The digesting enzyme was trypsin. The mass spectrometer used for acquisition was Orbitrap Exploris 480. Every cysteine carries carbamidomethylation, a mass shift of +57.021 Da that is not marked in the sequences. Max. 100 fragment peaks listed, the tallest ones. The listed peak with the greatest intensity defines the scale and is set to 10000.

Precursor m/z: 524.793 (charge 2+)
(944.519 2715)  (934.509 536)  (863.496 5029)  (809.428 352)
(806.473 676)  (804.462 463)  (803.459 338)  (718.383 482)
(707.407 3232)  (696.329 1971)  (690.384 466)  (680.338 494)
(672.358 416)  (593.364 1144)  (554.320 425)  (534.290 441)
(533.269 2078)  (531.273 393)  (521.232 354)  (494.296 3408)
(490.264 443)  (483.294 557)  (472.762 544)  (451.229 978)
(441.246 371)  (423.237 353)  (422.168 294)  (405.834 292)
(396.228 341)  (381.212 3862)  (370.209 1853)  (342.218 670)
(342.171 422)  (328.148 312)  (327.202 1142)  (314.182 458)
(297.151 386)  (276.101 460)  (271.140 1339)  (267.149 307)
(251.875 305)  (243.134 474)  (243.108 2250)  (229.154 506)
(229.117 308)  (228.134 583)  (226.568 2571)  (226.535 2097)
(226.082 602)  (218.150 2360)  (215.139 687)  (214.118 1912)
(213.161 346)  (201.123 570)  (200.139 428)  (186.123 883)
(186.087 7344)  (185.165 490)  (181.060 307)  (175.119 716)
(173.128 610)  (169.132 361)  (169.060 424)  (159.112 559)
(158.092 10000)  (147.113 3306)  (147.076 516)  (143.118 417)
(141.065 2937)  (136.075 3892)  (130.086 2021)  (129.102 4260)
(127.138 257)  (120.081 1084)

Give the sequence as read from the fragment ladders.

The precursor ion (m/z 524.793, charge 2+) has a neutral mass of 1047.571 Da.

y ions in order from the C-terminus, measured from water plus a proton (19.018):
y1 147.113: +128.095 = K
y2 218.150: +71.037 = A
y3 381.212: +163.062 = Y
y4 494.296: +113.084 = L/I
y5 593.364: +99.068 = V
y6 707.407: +114.043 = N
y7 806.473: +99.066 = V
y8 863.496: +57.023 = G
Delta (MH+ - last y): 185.08 = a gap that may be A + N, or G + Q (this step gives no order)

Stepping through the b ions from the N-terminus, beginning from a proton (1.007):
b2 186.087: +185.080 = a gap that may be A + N, or G + Q (this step gives no order)
b3 243.108: +57.021 = G

These steps get as far as [185.080]GVNVLYAK, leaving the gaps open. I and L are not distinguished.

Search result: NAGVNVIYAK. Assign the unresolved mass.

The gap of 185.080 is NA, calculated 185.080.
Total: 1047.571 Da calculated, 1047.571 Da from the precursor.

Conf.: 99%
Interpreted peaks: 129.10 is y1-H2O, 130.09 is y1-NH3, 136.08 is Y immonium, 147.11 is y1, 158.09 is a2, 169.06 is b2-NH3, 185.17 is int. VI-CO, 186.09 is b2, 186.12 is int. VN-CO, 200.14 is y2-H2O, 201.12 is y2-NH3, 213.16 is int. VI, 214.12 is int. VN, 218.15 is y2, 226.08 is b3-NH3, 228.13 is int. AGV, 243.11 is b3, 271.14 is int. GVN, 327.20 is int. NVI, 370.21 is int. GVNV, 381.21 is y3, 490.26 is int. NVIY, 494.30 is y4, 593.36 is y5, 690.38 is y6-NH3, 707.41 is y6, 806.47 is y7, 863.50 is y8